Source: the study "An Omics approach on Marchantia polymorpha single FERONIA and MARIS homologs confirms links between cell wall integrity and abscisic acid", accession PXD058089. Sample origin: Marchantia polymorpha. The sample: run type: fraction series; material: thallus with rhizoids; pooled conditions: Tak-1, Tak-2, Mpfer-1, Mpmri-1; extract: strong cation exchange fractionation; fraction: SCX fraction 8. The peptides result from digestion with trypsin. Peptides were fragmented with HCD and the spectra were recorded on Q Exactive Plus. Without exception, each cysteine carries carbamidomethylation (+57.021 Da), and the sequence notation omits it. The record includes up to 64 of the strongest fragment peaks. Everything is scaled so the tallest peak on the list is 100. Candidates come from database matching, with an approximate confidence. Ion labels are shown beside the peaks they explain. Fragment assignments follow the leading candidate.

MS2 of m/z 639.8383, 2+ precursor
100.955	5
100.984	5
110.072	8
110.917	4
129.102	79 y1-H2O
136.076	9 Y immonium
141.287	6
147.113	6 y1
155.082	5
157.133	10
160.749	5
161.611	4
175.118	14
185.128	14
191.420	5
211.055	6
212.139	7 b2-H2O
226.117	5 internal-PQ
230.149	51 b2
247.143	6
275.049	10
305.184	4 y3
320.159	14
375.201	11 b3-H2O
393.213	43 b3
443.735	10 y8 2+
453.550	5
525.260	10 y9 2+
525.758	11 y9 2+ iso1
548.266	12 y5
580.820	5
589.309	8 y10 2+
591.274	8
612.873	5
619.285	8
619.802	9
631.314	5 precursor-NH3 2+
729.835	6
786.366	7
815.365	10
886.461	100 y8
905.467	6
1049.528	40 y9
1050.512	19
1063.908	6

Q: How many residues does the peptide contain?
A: 11 amino acid residues.

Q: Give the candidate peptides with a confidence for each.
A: TKYPQINEASK (confidence 0.99)

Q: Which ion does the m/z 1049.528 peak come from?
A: What appears at m/z 1049.528 is y9, namely the last 9 residues (YPQINEASK), charge 1+.

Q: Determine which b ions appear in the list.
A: b2 and b3.

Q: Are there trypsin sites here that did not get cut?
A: Cleavage did not occur after K2; the total is 1.